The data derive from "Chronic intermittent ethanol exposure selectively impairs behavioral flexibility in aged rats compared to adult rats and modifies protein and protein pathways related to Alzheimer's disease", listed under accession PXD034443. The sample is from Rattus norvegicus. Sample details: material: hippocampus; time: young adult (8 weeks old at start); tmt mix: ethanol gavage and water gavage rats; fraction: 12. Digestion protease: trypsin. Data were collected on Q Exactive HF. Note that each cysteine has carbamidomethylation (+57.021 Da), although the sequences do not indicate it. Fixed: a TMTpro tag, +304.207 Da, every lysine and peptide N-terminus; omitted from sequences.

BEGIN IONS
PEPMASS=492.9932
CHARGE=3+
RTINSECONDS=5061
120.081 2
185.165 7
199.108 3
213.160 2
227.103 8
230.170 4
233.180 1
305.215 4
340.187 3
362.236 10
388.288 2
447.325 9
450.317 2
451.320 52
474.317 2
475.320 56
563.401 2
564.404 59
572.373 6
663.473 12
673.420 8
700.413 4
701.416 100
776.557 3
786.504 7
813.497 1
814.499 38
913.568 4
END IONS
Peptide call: GIPELVLK - 0.99
Modifications: only the fixed ones
Formula: C57[13C]14H123N11[15N]4O17
Monoisotopic mass: 1475.9572 Da
Matched intensity: 95%
Protein match: Integrin subunit alpha 6 (Itga6, A0ABK0LL92)
Position in protein: 699-706
Protein's organism: Rattus norvegicus
Interpreted peaks: b4 = 701.42 | y2 = 564.40 | b2 = 475.32 | y1 = 451.32 | b5 = 814.50 | y3 = 663.47 | b1 = 362.24 | a2 = 447.33 | int. PE = 227.10 | a4 = 673.42 | a5 = 786.50 | int. LV-CO = 185.17 | b3 = 572.37 | b6 = 913.57 | whole tag = 305.22 | int. PE-CO = 199.11 | y4 = 776.56 | int. IPE = 340.19 | int. LV = 213.16